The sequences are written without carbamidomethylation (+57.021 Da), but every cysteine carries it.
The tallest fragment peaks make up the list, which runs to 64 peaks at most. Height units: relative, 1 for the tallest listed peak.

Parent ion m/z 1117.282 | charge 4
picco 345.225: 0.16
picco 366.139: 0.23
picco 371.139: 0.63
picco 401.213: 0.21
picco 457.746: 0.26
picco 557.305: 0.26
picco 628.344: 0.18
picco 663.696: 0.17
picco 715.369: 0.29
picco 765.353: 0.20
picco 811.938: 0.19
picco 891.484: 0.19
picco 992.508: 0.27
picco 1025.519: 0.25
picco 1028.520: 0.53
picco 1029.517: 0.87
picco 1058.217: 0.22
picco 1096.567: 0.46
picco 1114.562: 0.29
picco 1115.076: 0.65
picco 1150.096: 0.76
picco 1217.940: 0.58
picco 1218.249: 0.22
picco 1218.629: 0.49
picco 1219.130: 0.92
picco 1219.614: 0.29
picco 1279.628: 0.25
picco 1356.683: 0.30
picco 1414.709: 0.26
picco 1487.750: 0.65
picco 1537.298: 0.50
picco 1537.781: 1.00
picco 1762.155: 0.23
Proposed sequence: EMQENDASM[Oxidation]QNVVFDYLHATAFQGTPLAQAVEGPSENVRR - 0.80; EM[Oxidation]QENDASMQNVVFDYLHATAFQGTPLAQAVEGPSENVRR - 0.10
Too few site-determining ions to place the modification firmly.
Species: Mus musculus | Neutral mass: 4465.099 Da
Peak annotations, assuming the first:
picco 345.225: 0.16 [none]
picco 366.139: 0.23 [none]
picco 371.139: 0.63 [b3-H2O+]
picco 401.213: 0.21 [none]
picco 457.746: 0.26 [y8++]
picco 557.305: 0.26 [none]
picco 628.344: 0.18 [none]
picco 663.696: 0.17 [none]
picco 715.369: 0.29 [none]
picco 765.353: 0.20 [none]
picco 811.938: 0.19 [y15++]
picco 891.484: 0.19 [none]
picco 992.508: 0.27 [none]
picco 1025.519: 0.25 [y9-H2O+]
picco 1028.520: 0.53 [none]
picco 1029.517: 0.87 [none]
picco 1058.217: 0.22 [y29+++]
picco 1096.567: 0.46 [none]
picco 1114.562: 0.29 [none]
picco 1115.076: 0.65 [none]
picco 1150.096: 0.76 [y22++]
picco 1217.940: 0.58 [none]
picco 1218.249: 0.22 [none]
picco 1218.629: 0.49 [y23++]
picco 1219.130: 0.92 [y23++ isotope]
picco 1219.614: 0.29 [none]
picco 1279.628: 0.25 [none]
picco 1356.683: 0.30 [none]
picco 1414.709: 0.26 [none]
picco 1487.750: 0.65 [y27++]
picco 1537.298: 0.50 [y28++]
picco 1537.781: 1.00 [none]
picco 1762.155: 0.23 [none]

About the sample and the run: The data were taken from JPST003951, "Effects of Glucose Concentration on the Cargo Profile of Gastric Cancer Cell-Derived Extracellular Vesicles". Organism(s): Mus musculus. Recorded for this sample: strain: GAN-KP gastric cancer cells; material: extracellular vesicles from conditioned medium. The protein sample was treated with trypsin for digestion. What were the spectra measured on? Q Exactive.